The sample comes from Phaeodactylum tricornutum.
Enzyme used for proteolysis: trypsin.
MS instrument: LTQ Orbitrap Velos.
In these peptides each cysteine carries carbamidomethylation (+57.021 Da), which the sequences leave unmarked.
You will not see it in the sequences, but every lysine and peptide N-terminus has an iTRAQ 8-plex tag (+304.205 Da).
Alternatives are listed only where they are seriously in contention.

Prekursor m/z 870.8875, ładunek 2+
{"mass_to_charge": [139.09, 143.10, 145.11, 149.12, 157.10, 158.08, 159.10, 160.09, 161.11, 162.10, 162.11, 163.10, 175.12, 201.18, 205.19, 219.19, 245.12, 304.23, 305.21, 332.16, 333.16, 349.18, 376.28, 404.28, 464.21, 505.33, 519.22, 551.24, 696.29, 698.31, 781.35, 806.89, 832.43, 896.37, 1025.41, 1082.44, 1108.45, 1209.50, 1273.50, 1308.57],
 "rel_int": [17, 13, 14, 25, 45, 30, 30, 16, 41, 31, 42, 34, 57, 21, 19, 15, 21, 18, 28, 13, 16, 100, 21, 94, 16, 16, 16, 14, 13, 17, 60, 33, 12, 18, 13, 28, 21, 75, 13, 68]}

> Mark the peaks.
y1 at 175.12, y2-NH3 at 245.12, y3-NH3 at 332.16, y3 at 349.18, a1 at 376.28, b1 at 404.28, y4 at 464.21, b2 at 505.33, y5 at 551.24, y6 at 698.31, y7-CH4SO at 781.35, b5-CH4SO at 832.43, y8-CH4SO at 896.37, y9-CH4SO at 1025.41, y11-CH4SO at 1273.50

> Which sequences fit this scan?
VTM[+15.9949]EDM[+15.9949]FSDSSR
Chance of being right: 99%